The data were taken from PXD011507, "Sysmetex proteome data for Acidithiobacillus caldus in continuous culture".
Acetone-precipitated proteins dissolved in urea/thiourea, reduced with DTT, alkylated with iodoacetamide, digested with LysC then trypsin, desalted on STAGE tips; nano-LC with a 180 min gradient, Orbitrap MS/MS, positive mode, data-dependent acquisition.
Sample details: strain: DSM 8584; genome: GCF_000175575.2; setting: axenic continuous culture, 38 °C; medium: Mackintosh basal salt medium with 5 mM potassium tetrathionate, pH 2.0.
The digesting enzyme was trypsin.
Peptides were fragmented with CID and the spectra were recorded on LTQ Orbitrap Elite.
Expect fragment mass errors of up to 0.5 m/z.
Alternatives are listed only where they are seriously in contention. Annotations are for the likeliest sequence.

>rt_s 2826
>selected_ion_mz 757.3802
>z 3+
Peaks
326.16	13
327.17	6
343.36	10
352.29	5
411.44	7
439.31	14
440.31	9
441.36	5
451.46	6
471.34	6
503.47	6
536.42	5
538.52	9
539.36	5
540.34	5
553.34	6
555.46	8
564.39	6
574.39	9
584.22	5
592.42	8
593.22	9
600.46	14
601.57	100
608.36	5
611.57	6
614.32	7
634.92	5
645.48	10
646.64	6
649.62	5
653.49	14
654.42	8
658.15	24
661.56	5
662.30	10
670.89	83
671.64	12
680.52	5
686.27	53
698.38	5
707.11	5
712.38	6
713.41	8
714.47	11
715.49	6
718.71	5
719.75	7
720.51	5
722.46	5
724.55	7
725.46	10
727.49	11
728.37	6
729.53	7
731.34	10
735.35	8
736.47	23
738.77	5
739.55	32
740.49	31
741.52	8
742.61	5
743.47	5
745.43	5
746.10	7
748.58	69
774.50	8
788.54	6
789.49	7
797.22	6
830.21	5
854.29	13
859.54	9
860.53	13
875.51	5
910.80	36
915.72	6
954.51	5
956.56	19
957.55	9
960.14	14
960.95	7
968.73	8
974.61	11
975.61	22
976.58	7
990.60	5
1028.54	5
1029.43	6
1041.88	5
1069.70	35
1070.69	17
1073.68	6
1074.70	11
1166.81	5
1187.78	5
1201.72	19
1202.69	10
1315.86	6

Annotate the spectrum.
y(3) 411.44, y(4) 574.39, y(5) 645.48, y(6) 774.50, y(7) 875.51, y(8) 990.60, y(10) 1201.72, y(10)++ 601.57, y(11)++ 658.15, y(11)+++ 439.31, y(13)++ 797.22, y(14)++ 854.29, y(15)++ 910.80, y(16)++ 960.14, y(17)+++ 686.27, b(3) 352.29, b(4) 451.46, b(5) 564.39, b(8) 956.56, b(9) 1069.70, b(10) 1166.81, y(10)-H2O++ 592.42, b(8) 13C 957.55, b(9) 13C 1070.69, y(10) 13C 1202.69

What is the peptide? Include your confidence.
ITHVINYDIPNDTEAYVHR
Confidence: 99%

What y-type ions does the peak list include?
y3, y4, y5, y6, y7, y8, y10, y11, y13, y14, y15, y16 and y17.

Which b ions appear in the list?
b3, b4, b5, b8, b9 and b10.

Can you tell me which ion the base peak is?
The peak at m/z 601.57 is y(10)++: the last 10 residues (PNDTEAYVHR), charge 2+.